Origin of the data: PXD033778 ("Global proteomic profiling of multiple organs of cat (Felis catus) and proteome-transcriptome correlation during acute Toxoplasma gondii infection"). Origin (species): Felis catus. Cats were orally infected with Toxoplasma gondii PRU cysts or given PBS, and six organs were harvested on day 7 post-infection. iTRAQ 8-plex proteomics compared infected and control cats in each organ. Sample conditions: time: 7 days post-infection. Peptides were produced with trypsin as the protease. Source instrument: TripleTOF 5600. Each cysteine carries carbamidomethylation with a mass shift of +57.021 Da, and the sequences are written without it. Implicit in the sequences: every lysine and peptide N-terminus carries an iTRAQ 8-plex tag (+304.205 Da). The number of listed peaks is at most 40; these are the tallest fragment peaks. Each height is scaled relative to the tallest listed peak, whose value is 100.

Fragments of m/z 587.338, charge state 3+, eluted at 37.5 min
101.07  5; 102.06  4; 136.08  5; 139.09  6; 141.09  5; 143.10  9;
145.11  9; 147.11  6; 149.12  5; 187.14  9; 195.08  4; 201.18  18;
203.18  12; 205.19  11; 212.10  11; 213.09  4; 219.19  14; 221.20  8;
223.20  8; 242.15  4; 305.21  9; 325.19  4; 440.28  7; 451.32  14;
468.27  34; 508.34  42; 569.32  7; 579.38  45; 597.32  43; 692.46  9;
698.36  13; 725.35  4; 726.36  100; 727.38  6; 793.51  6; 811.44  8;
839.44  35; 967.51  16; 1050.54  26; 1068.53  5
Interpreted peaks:
y1 +K 451.32
y2 +G 508.34
y3 +A 579.38
y4 +L 692.46
y5 +T 793.51
b1 +Y 468.27
b2 +E 597.32
b3 +E 726.36
b4 +L 839.44
b5 +Q 967.51
b6-H2O 1050.54
a1 440.28
a2 569.32
a3 698.36
a4 811.44
LQ internal 242.15
imm. Q 101.07
imm. E 102.06
imm. Y 136.08
Assignment: YEELQTLAGK 99%
Mods: only the fixed ones
Chemical formula: C65[13C]14H130N18[15N]2O24
Share of listed intensity explained: 71%
Backbone bonds with an ion: 9 of 9
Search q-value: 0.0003
Taxon: Felis catus
Measured neutral mass: 1758.992 Da
Residues the ladder does not order: none